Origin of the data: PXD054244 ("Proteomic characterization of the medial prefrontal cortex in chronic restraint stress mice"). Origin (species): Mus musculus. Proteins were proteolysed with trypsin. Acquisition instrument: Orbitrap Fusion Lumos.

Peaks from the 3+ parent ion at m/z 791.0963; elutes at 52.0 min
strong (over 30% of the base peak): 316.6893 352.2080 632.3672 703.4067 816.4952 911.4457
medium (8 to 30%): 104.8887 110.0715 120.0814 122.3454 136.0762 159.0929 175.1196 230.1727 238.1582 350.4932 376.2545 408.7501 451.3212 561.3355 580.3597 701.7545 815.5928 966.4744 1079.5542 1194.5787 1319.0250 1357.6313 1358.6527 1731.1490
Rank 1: (+304.21)-GAQAAIVVYDITNQETFAR
ID confidence: confident
Also possible: n/a
Mods: a TMTpro tag on the N-terminus; Chemical formula: C99[13C]7H168N26[15N]2O33; Error: +7.0 ppm; Matched intensity: 50%; Backbone bonds with an ion: 9 of 18; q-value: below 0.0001; Residues whose order the peaks leave open: G1-Q3, T12-A18
Matched peaks: 120.0814 (imm F); 136.0762 (imm Y); 175.1196 (y1); 561.3355 (b3); 632.3672 (b4); 703.4067 (b5); 816.4952 (b6); 966.4744 (y8); 1079.5542 (y9); 1194.5787 (y10); 1357.6313 (y11)